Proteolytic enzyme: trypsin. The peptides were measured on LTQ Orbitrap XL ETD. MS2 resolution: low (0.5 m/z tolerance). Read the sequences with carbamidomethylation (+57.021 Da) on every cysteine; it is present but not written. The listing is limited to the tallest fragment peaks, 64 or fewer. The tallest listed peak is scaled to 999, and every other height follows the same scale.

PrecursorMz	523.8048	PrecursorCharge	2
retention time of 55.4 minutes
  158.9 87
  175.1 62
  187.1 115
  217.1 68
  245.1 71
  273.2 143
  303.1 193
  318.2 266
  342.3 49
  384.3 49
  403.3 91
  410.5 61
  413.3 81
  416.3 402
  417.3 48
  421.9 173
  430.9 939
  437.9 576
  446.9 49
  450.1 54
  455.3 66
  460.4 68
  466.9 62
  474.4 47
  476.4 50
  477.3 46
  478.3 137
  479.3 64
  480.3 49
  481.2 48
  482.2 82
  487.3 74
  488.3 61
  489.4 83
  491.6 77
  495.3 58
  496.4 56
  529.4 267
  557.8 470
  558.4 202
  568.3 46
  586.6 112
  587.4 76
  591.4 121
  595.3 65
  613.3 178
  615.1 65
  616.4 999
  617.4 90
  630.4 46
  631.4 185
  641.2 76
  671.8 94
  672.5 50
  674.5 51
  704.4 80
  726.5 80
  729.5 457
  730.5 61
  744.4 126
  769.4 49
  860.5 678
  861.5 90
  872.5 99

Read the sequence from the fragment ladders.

Precursor neutral mass is 1045.595 Da (m/z 523.8048, charge state 2+).

In the y series, reading runs from the C-terminus and begins at water plus a proton (19.018):
y1 175.1: +156.1 = R
y2 303.1: +128.0 = K/Q
y3 416.3: +113.2 = L/I
y4 529.4: +113.1 = L/I
y5 616.4: +87.0 = S
y6 729.5: +113.1 = L/I
y7 860.5: +131.0 = M
From: last y ion; to: whole peptide (MH+); difference: 186.1 = perhaps W, or A + D, or E + G, or S + V (order unknown)

Series: b; read from: N-terminus; start: a proton (1.007):
b? 187.1: +186.1 = perhaps W, or A + D, or E + G, or S + V (order unknown)
b? 318.2: +131.1 = M
b? 631.4: +313.2 = an unassigned stretch
b? 744.4: +113.0 = L/I
b? 872.5: +128.1 = K/Q
Gap between the last b ion and the whole peptide (MH+, less water): 156.1 = R

What the steps support is <gap 186.1>MLSLL(K/Q)R; they leave the rest open. Mass does not tell L from I, so L stands for either.

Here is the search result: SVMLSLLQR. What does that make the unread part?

The gap of 186.1 is SV, calculated 186.100.
Whole peptide: calculated 1045.595 Da, measured 1045.595.

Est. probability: 99%
Fragment annotation: 616.4 (y5) | 430.9 (y7^2) | 860.5 (y7) | 729.5 (y6) | 416.3 (y3) | 529.4 (y4) | 318.2 (b3) | 303.1 (y2) | 631.4 (b6) | 613.3 (b6-H2O) | 421.9 (y7-H2O^2) | 744.4 (b7) | 187.1 (b2) | 872.5 (b8) | 861.5 (y7 isotope) | 617.4 (y5 isotope) | 413.3 (b4-H2O) | 726.5 (b7-H2O) | 175.1 (y1) | 730.5 (y6 isotope) | 417.3 (y3 isotope)